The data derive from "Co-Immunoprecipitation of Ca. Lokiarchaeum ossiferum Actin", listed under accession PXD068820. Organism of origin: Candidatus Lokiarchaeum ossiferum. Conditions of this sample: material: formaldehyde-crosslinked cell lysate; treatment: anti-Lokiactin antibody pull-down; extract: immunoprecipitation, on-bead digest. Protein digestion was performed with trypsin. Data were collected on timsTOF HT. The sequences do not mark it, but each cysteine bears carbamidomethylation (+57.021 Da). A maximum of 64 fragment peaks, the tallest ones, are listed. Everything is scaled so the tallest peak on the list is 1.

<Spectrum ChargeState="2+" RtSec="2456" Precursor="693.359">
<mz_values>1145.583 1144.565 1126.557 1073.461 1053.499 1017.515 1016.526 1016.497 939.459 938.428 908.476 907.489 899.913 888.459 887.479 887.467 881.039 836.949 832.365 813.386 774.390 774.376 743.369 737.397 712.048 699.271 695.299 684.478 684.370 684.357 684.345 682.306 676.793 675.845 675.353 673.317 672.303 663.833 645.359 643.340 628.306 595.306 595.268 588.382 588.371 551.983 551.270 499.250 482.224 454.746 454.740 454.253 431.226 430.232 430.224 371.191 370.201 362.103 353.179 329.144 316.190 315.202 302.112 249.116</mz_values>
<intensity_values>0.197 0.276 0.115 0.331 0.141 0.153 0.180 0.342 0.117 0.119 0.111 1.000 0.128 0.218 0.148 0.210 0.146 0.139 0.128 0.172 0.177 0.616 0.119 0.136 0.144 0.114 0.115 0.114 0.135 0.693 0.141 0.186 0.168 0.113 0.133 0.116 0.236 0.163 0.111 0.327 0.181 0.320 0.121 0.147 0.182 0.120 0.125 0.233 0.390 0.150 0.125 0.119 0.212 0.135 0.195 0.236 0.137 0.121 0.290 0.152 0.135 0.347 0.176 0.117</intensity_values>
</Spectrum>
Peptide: QLQELMNVDPAK
How sure: 99%
Competing matches: n/a
Chemical formula: C59H100N16O20S
Share of listed intensity explained: 39%
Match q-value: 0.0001
Protein: Tungsten-containing aldehyde ferredoxin oxidoreductase (NEF87_000081, A0ABY6HJT9)
Taxon: Candidatus Lokiarchaeum
Residues whose order the peaks leave open: Q1-L2, N7-V8, P10-K12
Annotated peaks:
m/z 315.202: y3
m/z 430.232: y4
m/z 643.340: y6
m/z 774.376: y7
m/z 887.467: y8
m/z 1016.497: y9
m/z 1144.565: y10
m/z 499.250: b4
m/z 743.369: b6
m/z 1126.557: y10-H2O
m/z 353.179: b3-NH3
m/z 482.224: b4-NH3
m/z 595.306: b5-NH3
m/z 939.459: b8-NH3
m/z 1053.499: b9-H2O
m/z 684.357: prec-H2O²⁺
m/z 329.144: internal-NVD
m/z 371.191: internal-LQE